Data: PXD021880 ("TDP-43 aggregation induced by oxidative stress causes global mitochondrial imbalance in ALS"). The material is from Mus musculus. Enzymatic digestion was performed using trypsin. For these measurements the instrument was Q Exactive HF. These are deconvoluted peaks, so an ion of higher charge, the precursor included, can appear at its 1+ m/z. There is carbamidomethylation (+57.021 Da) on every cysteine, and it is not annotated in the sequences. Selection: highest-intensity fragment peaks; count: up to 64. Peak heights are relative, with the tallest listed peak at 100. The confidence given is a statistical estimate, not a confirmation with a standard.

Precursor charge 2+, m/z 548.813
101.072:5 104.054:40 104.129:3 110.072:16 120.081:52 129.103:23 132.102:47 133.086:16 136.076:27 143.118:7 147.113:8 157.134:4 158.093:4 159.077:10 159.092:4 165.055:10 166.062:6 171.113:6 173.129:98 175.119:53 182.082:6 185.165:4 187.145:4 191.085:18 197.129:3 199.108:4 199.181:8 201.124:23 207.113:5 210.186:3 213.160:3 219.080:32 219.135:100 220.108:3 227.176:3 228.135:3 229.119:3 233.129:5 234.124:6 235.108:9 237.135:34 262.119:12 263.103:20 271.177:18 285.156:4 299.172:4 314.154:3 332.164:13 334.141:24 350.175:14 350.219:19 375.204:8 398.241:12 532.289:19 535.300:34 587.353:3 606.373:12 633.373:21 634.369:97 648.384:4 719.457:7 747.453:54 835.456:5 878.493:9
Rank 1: VHIGQVIMSI
Posterior probability: 99%
Modifications: none; Bonds covered: 7 of 9; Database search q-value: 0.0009; Precursor neutral mass: 1095.611 Da
Peak annotations: {"y1": 132.102, "y2": 219.135, "y3": 350.175, "b2": 237.135, "b3": 350.219, "b5": 535.300, "b6": 634.369, "b7": 747.453, "b8": 878.493, "y2-H2O": 201.124, "y3-H2O": 332.164, "a6": 606.373, "a7": 719.457, "int IG-CO": 143.118, "int IG": 171.113, "int VI-CO": 185.165, "int MS-CO": 191.085, "int VI": 213.160, "int MS": 219.080, "int QV": 228.135, "int GQV": 285.156, "int IGQ": 299.172, "int IGQV": 398.241, "Imm-Q": 101.072, "Imm-M": 104.054, "Imm-H": 110.072}